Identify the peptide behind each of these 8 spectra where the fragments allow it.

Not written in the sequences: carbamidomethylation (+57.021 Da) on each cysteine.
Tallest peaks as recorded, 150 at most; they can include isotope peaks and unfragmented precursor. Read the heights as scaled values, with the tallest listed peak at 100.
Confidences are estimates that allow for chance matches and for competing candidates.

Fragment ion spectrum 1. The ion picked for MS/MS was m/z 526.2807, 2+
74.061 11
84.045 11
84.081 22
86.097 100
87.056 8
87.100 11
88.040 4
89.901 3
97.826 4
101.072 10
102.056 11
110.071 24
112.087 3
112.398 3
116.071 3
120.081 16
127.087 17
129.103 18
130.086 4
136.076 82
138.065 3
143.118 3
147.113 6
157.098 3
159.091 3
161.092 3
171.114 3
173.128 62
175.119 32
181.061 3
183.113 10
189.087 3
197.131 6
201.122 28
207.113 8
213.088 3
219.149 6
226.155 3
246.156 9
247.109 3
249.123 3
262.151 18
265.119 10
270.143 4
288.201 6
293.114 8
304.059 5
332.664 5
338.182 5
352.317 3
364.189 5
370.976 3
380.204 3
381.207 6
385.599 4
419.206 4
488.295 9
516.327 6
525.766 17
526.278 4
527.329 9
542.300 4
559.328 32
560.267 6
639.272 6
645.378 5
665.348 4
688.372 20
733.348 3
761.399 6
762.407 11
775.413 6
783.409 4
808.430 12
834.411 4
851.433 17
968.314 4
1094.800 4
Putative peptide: TYVERDIR
Est. probability: 40%
Alternatives: another sequence or form [60%]
Neutral mass: 1050.547 Da
Explained peaks: 74.061 -> a1, 84.045 -> imm E-H2O, 86.097 -> imm L/I, 87.100 -> imm L/I M+1, 88.040 -> imm D, 102.056 -> imm E, 112.087 -> imm R-NH3, 136.076 -> imm Y, 175.119 -> y1, 247.109 -> b2-H2O, 265.119 -> b2, 288.201 -> y2, 364.189 -> b3, 526.278 -> prec++, 542.300 -> y4-NH3, 559.328 -> y4, 688.372 -> y5

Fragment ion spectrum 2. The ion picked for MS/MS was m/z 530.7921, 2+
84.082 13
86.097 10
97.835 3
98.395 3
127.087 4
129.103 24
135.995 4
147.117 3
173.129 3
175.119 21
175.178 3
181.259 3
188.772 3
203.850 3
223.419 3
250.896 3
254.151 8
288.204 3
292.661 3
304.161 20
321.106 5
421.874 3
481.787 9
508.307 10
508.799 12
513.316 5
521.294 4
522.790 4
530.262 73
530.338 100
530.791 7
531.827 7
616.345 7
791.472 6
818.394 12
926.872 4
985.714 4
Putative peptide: unknown
Neutral mass: 1059.570 Da

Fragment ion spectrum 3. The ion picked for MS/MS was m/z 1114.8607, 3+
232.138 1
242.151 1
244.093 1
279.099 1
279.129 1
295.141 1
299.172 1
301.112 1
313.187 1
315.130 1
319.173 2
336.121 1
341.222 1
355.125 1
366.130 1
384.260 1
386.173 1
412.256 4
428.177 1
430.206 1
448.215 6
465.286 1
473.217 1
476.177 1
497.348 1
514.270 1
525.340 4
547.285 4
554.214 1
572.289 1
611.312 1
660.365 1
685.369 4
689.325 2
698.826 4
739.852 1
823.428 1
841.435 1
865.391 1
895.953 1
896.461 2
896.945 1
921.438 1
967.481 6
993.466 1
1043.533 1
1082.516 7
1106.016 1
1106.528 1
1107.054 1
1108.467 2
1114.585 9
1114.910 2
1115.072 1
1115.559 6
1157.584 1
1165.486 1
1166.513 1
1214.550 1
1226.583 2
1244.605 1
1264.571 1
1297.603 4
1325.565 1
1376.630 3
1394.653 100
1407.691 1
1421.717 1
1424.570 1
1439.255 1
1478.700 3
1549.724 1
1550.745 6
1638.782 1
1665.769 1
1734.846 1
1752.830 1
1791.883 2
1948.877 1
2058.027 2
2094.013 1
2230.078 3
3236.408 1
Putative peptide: VIAGAICPNFNSYAAQDGVPSQDGSYLVESGR
Est. probability: 99%
Neutral mass: 3341.560 Da
Explained peaks: 232.138 -> y2, 242.151 -> int IAG, 244.093 -> int QD, 301.112 -> int QDG, 313.187 -> int IAGA, 315.130 -> int AQD, 319.173 -> y3, 341.222 -> b4, 384.260 -> a5, 412.256 -> b5, 428.177 -> int PSQD, 430.206 -> y4-H2O, 448.215 -> y4, 473.217 -> int PNFN, 497.348 -> a6, 525.340 -> b6, 547.285 -> y5, 660.365 -> y6, 685.369 -> b7, 689.325 -> y13-NH3++, 823.428 -> y7, 896.461 -> b9, 967.481 -> y9, 1043.533 -> b10, 1082.516 -> y10, 1157.584 -> b11, 1226.583 -> b12-H2O, 1244.605 -> b12, 1297.603 -> y12, 1376.630 -> y13-H2O, 1394.653 -> y13, 1407.691 -> b13, 1478.700 -> b14, 1549.724 -> b15, 1550.745 -> y15, 1665.769 -> y16

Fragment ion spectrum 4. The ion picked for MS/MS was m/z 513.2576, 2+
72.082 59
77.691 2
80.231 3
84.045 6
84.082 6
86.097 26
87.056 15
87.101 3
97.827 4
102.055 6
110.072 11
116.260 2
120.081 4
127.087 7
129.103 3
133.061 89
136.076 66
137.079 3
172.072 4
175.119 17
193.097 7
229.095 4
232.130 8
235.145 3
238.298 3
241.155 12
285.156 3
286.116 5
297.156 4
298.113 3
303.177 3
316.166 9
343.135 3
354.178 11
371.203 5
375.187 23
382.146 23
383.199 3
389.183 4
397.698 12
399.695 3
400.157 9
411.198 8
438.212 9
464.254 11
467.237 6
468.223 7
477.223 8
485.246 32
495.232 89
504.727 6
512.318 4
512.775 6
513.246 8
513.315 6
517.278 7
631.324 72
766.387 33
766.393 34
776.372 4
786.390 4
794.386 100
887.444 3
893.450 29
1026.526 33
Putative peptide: unassigned
Neutral mass: 1024.501 Da

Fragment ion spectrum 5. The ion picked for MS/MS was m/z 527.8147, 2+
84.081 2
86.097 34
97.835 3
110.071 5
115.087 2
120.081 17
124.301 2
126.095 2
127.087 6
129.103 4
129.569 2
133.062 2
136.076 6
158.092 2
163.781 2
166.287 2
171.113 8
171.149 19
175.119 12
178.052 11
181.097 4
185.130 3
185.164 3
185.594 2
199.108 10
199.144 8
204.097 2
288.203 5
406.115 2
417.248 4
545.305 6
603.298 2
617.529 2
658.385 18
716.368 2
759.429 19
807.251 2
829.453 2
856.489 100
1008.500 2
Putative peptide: VVPTLQELR
Est. probability: 98%
Protein: Glutaminase-asparaginase (ansB, Q9I407); Neutral mass: 1053.615 Da
Explained peaks: 86.097 -> imm L/I, 158.092 -> y1-NH3, 171.113 -> int PT-CO, 171.149 -> a2, 175.119 -> y1, 181.097 -> int PT-H2O, 199.108 -> int PT, 199.144 -> b2, 288.203 -> y2, 417.248 -> y3, 545.305 -> y4, 658.385 -> y5, 759.429 -> y6, 856.489 -> y7

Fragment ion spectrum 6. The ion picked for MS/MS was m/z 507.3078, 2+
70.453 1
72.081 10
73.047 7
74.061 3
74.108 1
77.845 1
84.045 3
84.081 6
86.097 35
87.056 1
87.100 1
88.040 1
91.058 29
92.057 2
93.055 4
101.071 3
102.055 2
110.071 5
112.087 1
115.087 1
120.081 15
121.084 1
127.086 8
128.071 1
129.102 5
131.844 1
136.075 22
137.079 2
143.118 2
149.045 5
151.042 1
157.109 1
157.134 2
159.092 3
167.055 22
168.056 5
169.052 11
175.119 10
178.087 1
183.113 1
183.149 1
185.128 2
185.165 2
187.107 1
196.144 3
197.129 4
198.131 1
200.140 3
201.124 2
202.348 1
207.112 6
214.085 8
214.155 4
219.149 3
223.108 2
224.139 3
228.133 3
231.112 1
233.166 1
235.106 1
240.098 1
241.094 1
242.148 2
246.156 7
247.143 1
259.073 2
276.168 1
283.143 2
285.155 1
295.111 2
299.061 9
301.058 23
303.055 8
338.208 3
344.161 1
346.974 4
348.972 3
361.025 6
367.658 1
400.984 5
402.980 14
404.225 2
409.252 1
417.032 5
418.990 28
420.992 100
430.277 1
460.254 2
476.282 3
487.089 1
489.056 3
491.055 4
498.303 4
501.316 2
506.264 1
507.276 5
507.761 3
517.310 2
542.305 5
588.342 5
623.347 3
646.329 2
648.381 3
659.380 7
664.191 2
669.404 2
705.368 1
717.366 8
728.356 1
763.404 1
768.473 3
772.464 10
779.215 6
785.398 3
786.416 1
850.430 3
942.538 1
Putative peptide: QLLAALQTR
Est. probability: 90%
Neutral mass: 1012.601 Da
Explained peaks: 74.061 -> imm T, 84.045 -> imm Q-NH3, 86.097 -> imm L/I, 87.100 -> imm L/I M+1, 101.071 -> a1, 112.087 -> imm R-NH3, 157.109 -> y1-H2O, 175.119 -> y1, 214.155 -> a2, 224.139 -> b2-H2O, 242.148 -> b2, 276.168 -> y2, 338.208 -> b3-NH3, 404.225 -> y3, 498.303 -> prec-H2O++, 517.310 -> y4, 588.342 -> y5, 659.380 -> y6, 772.464 -> y7

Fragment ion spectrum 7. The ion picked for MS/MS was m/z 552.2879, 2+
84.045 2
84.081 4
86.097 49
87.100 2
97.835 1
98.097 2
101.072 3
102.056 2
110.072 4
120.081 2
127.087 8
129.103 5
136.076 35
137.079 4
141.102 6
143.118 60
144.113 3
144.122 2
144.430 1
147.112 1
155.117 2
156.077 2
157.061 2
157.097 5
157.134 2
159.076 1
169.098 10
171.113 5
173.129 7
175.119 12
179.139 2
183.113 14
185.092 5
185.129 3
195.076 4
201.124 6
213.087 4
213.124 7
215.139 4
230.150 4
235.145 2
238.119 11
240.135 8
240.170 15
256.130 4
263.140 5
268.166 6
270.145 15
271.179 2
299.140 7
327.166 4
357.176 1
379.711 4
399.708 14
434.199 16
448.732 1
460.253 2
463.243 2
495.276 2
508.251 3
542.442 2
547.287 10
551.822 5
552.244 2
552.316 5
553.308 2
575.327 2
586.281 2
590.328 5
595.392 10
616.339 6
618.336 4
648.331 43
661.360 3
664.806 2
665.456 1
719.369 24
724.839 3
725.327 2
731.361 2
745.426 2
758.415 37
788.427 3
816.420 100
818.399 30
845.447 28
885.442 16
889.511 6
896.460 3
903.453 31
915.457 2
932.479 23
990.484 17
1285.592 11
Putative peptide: none found
Neutral mass: 1102.561 Da

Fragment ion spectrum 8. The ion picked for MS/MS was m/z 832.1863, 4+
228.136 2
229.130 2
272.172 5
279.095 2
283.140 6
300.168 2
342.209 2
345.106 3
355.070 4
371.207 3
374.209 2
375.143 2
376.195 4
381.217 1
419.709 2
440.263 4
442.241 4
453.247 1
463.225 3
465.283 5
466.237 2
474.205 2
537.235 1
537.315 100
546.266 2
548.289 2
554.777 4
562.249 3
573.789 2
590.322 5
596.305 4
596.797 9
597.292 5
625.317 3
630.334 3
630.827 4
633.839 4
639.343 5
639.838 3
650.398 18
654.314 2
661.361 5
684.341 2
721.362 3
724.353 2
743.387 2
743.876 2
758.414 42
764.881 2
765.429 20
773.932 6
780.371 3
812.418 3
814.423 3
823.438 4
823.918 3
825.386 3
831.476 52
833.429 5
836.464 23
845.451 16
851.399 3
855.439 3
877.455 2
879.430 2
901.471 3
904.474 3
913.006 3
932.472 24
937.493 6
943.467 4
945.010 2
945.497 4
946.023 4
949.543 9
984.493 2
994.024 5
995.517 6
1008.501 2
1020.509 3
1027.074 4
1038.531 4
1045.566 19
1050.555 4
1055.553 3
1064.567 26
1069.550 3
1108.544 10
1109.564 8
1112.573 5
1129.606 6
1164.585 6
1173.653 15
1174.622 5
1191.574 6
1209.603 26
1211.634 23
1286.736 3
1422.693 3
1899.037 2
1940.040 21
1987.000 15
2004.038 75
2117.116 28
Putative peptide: IITHPNFNGNTLDNDIM[Oxidation]LIKLSSPATLNSR
Est. probability: 99%
Protein: Trypsin (P00761); Neutral mass: 3324.716 Da
Explained peaks: 228.136 -> int LN, 345.106 -> int DND, 374.209 -> int IM[Oxidation]L, 376.195 -> y3, 465.283 -> b4, 546.266 -> b10-NH3++, 554.777 -> b10++, 590.322 -> y5, 596.305 -> b11-H2O++, 596.797 -> b11-NH3++, 630.334 -> y17+++, 661.361 -> y6, 758.414 -> y7, 765.429 -> y14-NH3++, 773.932 -> y14++, 823.438 -> b7, 825.386 -> b15-NH3++, 845.451 -> y8, 913.006 -> y17-CH4SO++, 932.472 -> y9, 937.493 -> b8, 945.010 -> y17++, 994.024 -> y18-NH3++, 1020.509 -> b18++, 1045.566 -> y10, 1050.555 -> y19-NH3++, 1108.544 -> b10, 1173.653 -> y11, 1191.574 -> b11-H2O, 1209.603 -> b11, 1286.736 -> y12, 1422.693 -> y26-NH3++, 1940.040 -> y18-CH4SO, 1987.000 -> y18-NH3, 2004.038 -> y18, 2117.116 -> y19

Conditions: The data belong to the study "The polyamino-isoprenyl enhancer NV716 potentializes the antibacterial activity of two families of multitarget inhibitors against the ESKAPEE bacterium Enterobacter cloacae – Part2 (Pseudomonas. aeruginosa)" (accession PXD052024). Sample organism: Pseudomonas aeruginosa BWHPSA046. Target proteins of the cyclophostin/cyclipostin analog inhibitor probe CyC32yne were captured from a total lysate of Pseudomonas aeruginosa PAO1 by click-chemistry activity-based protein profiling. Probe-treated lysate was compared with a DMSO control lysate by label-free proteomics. Cleavage enzyme: trypsin. Run on Q Exactive Plus. Processing: isotope clusters collapsed and converted to charge 1; other peaks left as measured.